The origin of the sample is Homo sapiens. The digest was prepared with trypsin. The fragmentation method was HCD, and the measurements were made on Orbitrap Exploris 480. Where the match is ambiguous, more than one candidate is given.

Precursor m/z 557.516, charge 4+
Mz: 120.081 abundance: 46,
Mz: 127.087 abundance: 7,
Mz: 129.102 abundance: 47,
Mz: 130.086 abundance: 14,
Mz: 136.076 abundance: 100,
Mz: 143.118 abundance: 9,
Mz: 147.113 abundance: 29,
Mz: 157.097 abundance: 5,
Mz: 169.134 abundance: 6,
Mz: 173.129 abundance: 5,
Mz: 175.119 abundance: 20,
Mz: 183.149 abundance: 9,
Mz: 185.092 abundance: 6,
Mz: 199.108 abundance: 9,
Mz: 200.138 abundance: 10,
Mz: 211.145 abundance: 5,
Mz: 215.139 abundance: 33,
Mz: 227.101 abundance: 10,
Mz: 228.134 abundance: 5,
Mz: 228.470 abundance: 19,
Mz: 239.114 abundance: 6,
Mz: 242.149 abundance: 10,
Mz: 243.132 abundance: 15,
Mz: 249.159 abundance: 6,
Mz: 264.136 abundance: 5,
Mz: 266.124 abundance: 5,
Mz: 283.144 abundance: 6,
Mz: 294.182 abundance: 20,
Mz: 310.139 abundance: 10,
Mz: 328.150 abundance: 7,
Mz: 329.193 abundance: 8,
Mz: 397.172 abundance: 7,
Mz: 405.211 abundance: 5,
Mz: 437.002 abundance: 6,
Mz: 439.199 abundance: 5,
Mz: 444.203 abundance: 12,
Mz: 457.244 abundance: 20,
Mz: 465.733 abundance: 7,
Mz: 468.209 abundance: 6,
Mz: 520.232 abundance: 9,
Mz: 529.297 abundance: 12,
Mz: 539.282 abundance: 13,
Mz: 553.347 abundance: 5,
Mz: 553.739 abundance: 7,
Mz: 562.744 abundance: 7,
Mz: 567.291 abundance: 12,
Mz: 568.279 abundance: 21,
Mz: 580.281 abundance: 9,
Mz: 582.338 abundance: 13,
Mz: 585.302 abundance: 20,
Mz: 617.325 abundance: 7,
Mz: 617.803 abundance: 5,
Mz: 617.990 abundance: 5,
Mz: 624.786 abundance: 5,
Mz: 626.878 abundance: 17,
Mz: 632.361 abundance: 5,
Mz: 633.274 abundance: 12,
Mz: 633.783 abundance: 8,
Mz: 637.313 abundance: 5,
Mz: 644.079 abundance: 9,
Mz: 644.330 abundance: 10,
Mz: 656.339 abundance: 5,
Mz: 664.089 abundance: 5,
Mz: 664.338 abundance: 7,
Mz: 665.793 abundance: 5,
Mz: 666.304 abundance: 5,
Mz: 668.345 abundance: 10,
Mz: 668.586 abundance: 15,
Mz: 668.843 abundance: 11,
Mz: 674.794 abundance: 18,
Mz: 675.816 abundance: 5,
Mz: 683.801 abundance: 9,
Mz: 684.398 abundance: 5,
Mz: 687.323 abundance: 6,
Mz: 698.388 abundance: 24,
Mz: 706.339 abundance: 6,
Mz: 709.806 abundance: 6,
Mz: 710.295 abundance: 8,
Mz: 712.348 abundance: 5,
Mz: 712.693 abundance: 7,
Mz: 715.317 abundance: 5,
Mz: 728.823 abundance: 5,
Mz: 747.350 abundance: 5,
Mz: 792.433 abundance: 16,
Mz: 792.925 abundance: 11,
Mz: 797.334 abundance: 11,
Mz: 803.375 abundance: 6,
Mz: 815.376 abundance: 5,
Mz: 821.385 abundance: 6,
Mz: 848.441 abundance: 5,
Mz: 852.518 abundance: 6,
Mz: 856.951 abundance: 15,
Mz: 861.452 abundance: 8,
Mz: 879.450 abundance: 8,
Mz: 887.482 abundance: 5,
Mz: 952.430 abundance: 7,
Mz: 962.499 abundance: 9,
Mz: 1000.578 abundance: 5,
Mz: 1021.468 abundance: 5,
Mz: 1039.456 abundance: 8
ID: LESGYHQHSPETYIQYFK (99%)
Mods: none
Chemical formula: C103H143N25O31
Calculated mass: 2226.0382 Da
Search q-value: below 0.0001
Order taken from the database: L1-E2, S3-Q7, P10-E11
Ions assigned: 147.113 -> y1; 294.182 -> y2; 457.244 -> y3; 585.302 -> y4; 698.388 -> y5; 861.452 -> y6; 962.499 -> y7; 243.132 -> b2; 815.376 -> b7; 952.430 -> b8; 1039.456 -> b9; 520.232 -> b9^2+; 633.274 -> b11^2+; 683.801 -> b12^2+; 129.102 -> y1-H2O; 130.086 -> y1-NH3; 567.291 -> y4-H2O; 568.279 -> y4-NH3; 468.209 -> b8-NH3^2+; 674.794 -> b12-H2O^2+; 215.139 -> a2; 157.097 -> internal SP-CO; 185.092 -> internal SP; 199.108 -> internal PE-CO; 227.101 -> internal PE; 242.149 -> internal IQ; 266.124 -> internal HQ; 310.139 -> internal PET-H2O; 328.150 -> internal PET; 405.211 -> internal YIQ; 439.199 -> internal QYF; 120.081 -> immonium F; 136.076 -> immonium Y